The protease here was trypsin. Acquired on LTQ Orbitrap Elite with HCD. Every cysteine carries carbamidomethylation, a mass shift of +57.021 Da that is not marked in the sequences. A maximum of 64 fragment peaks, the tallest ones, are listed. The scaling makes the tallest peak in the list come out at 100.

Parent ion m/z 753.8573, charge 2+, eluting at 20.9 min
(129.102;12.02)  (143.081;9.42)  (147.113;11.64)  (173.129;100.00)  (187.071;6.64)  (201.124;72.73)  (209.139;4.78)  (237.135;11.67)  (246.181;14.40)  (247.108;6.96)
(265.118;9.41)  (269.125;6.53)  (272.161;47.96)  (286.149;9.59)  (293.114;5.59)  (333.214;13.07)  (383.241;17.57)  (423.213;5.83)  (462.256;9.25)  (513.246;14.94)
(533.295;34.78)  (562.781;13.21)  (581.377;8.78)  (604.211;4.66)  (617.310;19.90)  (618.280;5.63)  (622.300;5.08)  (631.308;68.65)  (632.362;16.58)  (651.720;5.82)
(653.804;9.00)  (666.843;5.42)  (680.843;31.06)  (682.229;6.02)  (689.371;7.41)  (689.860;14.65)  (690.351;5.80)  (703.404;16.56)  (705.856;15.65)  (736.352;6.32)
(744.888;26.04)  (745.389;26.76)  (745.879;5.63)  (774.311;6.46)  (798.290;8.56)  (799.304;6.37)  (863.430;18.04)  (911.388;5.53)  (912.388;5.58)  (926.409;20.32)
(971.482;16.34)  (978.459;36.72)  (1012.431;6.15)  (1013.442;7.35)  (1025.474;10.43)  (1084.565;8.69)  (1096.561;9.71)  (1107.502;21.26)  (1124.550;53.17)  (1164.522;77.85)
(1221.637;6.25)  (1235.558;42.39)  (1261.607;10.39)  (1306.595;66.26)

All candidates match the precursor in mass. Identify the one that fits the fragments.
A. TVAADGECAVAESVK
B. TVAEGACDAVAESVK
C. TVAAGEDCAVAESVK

C (TVAAGEDCAVAESVK). Matched b and y ions by option: 15 for A, 14 for B and 17 for C.

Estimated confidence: 99%
Explained peaks:
147.11  y1 +K
246.18  y2 +V
333.21  y3 +S
462.26  y4 +E
533.30  y5 +A
632.36  y6 +V
703.40  y7 +A
863.43  y8 +C
978.46  y9 +D
1107.50  y10 +E
1164.52  y11 +G
1235.56  y12 +A
618.28  y12^2+
1306.60  y13 +A
653.80  y13^2+
201.12  b2 +TV
272.16  b3 +A
129.10  y1-18
423.21  y8-18^2+
173.13  a2
143.08  internal AA
187.07  internal GE